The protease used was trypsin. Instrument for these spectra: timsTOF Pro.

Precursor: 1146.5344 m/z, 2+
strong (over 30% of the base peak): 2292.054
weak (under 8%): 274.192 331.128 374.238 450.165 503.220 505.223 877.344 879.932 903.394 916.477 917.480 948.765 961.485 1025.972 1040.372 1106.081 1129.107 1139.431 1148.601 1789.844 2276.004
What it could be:
1) VAATC(cam)PDC(cam)PAYVALDNAEVQK - tentative
Neutral mass: 2291.054 Da
Peak assignments: prec 2292.05, y16 1789.84, y18^2+ 1025.97, y3 374.24, b5 503.22, y8 iso1 917.48, y8 916.48